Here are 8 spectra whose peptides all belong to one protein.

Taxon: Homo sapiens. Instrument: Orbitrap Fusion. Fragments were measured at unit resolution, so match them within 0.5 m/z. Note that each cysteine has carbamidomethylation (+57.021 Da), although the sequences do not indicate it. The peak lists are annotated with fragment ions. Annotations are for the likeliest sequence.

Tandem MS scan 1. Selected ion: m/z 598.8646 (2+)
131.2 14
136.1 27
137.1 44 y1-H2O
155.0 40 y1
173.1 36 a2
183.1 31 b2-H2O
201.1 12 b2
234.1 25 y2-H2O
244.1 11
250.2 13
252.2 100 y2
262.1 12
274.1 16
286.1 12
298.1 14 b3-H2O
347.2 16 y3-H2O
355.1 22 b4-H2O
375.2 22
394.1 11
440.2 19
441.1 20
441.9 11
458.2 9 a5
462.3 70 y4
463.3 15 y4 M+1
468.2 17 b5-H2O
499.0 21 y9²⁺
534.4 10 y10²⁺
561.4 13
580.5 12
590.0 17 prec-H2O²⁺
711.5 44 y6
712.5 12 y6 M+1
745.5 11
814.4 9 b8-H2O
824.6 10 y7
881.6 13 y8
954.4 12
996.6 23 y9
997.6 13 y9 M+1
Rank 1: EADGILK[+8.0142]PLPK[+8.0142]
ID confidence: high

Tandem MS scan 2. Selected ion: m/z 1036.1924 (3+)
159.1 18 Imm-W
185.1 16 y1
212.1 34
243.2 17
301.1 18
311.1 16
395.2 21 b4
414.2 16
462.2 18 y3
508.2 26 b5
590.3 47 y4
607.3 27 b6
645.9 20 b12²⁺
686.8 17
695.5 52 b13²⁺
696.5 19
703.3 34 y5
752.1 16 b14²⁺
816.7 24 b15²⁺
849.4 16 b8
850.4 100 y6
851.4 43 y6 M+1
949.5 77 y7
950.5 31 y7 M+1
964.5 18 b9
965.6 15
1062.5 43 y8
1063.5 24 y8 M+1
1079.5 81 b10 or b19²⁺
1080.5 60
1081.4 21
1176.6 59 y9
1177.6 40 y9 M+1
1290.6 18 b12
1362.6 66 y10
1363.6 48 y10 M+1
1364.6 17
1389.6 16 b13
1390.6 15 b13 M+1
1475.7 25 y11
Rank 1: DAAHLVNQDDPNVLEIWNLVFIQYNR[+10.0083]
ID confidence: high

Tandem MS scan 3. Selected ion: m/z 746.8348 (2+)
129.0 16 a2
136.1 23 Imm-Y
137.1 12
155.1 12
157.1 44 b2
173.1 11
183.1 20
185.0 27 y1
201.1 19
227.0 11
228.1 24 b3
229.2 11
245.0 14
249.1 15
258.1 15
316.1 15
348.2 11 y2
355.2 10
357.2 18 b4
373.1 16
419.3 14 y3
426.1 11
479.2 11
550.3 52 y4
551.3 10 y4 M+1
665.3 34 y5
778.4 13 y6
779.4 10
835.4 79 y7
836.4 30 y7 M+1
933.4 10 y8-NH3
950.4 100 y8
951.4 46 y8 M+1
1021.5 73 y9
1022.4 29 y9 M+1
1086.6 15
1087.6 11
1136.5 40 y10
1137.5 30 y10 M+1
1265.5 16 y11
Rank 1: VGAEDADGIDMAYR[+10.0083]
ID confidence: high

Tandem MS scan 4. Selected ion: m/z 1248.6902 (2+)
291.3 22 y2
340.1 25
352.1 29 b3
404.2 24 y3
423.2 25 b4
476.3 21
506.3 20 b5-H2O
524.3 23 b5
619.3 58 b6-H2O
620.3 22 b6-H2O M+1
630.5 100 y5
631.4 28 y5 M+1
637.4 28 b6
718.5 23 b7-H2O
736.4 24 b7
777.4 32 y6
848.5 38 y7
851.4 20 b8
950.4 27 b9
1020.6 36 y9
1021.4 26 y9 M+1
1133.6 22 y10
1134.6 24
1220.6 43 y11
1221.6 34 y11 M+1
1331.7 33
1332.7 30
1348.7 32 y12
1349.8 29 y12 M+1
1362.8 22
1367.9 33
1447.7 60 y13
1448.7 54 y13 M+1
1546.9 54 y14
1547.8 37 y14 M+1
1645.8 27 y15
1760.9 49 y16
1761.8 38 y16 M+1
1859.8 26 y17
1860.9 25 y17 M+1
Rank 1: GFFATLVDVVVQSLGDAFPELK[+8.0142]K[+8.0142]
ID confidence: high

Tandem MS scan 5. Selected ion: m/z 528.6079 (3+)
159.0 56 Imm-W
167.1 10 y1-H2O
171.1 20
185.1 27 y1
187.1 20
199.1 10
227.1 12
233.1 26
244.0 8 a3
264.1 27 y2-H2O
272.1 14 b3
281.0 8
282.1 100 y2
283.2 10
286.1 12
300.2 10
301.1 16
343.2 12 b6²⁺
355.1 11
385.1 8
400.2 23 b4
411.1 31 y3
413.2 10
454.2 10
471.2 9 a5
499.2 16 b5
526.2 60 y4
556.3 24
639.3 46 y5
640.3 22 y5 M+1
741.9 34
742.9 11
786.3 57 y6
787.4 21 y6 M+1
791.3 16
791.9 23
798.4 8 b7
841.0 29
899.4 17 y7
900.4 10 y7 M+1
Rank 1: VGDQVWLFIDEPR[+10.0083]
ID confidence: high

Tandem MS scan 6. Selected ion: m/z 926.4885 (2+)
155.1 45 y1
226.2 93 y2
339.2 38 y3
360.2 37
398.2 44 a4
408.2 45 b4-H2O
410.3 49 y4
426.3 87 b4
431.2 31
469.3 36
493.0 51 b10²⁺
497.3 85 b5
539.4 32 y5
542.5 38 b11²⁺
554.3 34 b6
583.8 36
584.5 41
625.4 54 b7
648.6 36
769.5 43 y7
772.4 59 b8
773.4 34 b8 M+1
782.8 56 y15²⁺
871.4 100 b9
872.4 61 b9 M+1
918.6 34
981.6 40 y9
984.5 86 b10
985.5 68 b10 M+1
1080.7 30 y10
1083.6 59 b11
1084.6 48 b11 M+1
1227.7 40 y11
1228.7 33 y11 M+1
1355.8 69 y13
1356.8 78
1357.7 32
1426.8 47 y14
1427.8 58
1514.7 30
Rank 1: NSSHAGAFVIVTEEAIAK[+8.0142]
ID confidence: high

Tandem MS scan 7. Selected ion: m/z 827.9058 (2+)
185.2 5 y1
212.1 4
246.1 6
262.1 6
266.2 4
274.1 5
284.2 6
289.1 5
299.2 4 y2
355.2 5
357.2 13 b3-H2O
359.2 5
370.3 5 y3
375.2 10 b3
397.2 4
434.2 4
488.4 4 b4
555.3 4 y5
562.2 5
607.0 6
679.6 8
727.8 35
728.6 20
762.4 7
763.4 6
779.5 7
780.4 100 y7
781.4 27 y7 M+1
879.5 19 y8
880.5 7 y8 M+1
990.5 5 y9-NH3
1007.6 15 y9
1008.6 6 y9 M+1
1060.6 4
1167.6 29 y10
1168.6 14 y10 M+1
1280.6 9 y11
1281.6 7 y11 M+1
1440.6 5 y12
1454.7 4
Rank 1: ITCLCQVPQNAANR[+10.0083]
ID confidence: high

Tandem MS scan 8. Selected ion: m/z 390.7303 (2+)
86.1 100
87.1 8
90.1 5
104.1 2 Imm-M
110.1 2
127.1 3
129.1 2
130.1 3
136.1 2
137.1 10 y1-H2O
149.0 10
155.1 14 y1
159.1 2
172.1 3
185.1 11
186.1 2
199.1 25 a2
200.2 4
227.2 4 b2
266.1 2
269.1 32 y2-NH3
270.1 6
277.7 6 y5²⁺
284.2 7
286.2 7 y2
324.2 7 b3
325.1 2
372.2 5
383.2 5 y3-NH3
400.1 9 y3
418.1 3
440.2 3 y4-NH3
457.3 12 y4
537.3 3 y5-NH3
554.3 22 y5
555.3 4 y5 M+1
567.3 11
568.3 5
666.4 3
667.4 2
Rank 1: ILPGNMK[+8.0142]
ID confidence: high

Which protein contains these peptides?
Alanine--tRNA ligase, cytoplasmic (AARS1, P49588).

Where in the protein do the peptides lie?
ILPGNMK (166-172), DAAHLVNQDDPNVLEIWNLVFIQYNR (199-224), EADGILKPLPK (225-235), VGAEDADGIDMAYR (283-296), GFFATLVDVVVQSLGDAFPELKK (344-366), VGDQVWLFIDEPR (585-597), NSSHAGAFVIVTEEAIAK (730-747), ITCLCQVPQNAANR (899-912).

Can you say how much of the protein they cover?
Coverage by residue: 126 of 968 (13%).